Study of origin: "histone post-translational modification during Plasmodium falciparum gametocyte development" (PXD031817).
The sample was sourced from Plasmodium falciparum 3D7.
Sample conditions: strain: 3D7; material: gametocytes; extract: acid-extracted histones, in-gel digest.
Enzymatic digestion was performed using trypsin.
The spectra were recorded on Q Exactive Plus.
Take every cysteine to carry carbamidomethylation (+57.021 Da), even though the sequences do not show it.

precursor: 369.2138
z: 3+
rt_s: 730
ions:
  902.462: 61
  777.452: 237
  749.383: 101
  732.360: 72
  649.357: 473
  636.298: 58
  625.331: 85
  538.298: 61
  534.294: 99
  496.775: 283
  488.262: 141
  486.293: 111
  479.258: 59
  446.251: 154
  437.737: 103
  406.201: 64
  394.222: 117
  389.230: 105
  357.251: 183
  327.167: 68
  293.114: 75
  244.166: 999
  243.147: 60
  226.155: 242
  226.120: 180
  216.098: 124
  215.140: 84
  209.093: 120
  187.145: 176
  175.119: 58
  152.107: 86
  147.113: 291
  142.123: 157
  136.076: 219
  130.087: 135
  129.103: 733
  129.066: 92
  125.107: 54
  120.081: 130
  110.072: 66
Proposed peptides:
* LTNKYELPK (99%)
Modifications: none | Elemental formula: C51H84N12O15 | Theoretical neutral mass: 1104.6179 Da | Share of listed intensity explained: 78% | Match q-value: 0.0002 | Protein match: eIF3h C-terminal domain-containing protein (PF3D7_1419700, Q8ILQ3) | Position in protein: 208-216 | Observed mass: 1104.620 Da | Order taken from the database: none
Peak annotations:
244.166 y2
129.103 y1-H2O
649.357 y5
147.113 y1
496.775 y8++
226.155 y2-H2O
777.452 y6
136.076 imm(Y)
357.251 y3
187.145 a2
446.251 y7++
488.262 y8-NH3++
130.087 y1-NH3
216.098 int(TN)
486.293 y4
389.230 y6++
437.737 y7-NH3++
749.383 b6
534.294 int(KYEL)
215.140 b2
293.114 int(YE)
732.360 b6-NH3
406.201 int(YEL)
243.147 int(NK)